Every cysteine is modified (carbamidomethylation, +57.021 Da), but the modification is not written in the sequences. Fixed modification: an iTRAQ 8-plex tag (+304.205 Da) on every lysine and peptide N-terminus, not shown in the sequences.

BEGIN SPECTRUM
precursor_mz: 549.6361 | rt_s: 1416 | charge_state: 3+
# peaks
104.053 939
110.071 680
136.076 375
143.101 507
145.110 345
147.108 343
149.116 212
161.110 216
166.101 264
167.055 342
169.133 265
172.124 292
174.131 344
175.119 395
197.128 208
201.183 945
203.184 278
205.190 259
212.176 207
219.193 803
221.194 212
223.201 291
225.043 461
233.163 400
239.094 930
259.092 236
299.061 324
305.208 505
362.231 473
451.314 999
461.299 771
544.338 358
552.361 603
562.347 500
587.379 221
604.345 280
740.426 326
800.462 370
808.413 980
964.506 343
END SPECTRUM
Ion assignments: 451.314 -> y1; 552.361 -> y2; 740.426 -> y4; 362.231 -> b1; 461.299 -> b2; 562.347 -> b3; 808.413 -> b5; 964.506 -> b7; 544.338 -> b3-H2O; 104.053 -> imm(M); 305.208 -> cleaved tag
Call: GVTMDVGMTK (0.90)
PTMs: only the fixed ones; Calculated mass: 1645.8993 Da; Cleavages seen: 8 of 9; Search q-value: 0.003

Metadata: Proteolysis was carried out with trypsin. The spectra were recorded on Q Exactive.